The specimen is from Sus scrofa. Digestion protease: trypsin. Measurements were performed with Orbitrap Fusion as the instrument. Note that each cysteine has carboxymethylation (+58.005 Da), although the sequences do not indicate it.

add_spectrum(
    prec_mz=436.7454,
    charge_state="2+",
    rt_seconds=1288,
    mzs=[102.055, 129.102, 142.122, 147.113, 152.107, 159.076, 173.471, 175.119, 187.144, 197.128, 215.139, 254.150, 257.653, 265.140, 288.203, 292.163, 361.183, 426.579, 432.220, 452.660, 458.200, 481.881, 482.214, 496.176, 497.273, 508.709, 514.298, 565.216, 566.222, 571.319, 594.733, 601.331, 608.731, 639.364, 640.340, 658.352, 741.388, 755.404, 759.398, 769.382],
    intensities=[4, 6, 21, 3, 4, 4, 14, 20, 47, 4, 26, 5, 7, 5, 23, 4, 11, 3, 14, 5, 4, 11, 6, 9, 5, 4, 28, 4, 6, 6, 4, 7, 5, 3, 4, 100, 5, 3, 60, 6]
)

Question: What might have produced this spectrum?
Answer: ITGSPEIR, probability 99%

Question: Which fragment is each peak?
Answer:
* 175.119 = y1
* 288.203 = y2
* 514.298 = y4
* 257.653 = y4^2
* 601.331 = y5
* 658.352 = y6
* 759.398 = y7
* 215.139 = b2
* 497.273 = y4-NH3
* 292.163 = y5-H2O^2
* 640.340 = y6-H2O
* 741.388 = y7-H2O
* 197.128 = b2-H2O
* 254.150 = b3-H2O
* 187.144 = a2
* 159.076 = TG internal
* 102.055 = E immonium

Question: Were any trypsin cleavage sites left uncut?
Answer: No missed cleavages.